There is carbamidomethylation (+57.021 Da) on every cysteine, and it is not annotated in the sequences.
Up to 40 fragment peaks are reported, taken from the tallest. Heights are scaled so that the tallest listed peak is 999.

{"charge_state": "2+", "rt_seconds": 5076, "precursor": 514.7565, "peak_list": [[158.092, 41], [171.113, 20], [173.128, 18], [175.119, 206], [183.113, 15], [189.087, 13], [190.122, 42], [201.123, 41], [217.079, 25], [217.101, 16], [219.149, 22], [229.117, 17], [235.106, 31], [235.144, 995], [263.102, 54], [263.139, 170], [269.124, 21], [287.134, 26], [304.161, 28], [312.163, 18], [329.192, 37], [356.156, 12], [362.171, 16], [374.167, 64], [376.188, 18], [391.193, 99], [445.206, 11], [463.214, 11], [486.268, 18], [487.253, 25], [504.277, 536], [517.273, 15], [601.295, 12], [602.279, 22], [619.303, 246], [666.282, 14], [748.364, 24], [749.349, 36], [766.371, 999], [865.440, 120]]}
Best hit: YVFDLSER, 0.99
Modifications: none
Formula: C47H69N11O15
Calculated mass: 1027.4975 Da
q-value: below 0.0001
Species: Ruegeria pomeroyi
Stretches of unproven order: none
Identified fragments: 175.12 y1+ | 304.16 y2+ | 391.19 y3+ | 504.28 y4+ | 619.30 y5+ | 766.37 y6+ | 865.44 y7+ | 263.14 b2+ | 158.09 y1-NH3+ | 287.13 y2-NH3+ | 374.17 y3-NH3+ | 486.27 y4-H2O+ | 487.25 y4-NH3+ | 601.30 y5-H2O+ | 602.28 y5-NH3+ | 748.36 y6-H2O+ | 749.35 y6-NH3+ | 235.14 a2+ | 173.13 internal-LS-CO | 183.11 internal-LS-H2O | 189.09 internal-SE-CO | 201.12 internal-LS | 217.08 internal-SE | 229.12 internal-DL | 235.11 internal-FD-CO | 263.10 internal-FD | 362.17 internal-VFD | 376.19 internal-FDL

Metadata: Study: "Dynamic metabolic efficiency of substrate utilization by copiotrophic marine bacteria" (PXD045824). Species in the dataset: Alteromonas macleodii and Ruegeria pomeroyi DSS-3. Experimental condition: strain: DSS-3; material: cells; medium: acetate. Protein digestion was performed with trypsin. Mass spectrometer used: Orbitrap Fusion.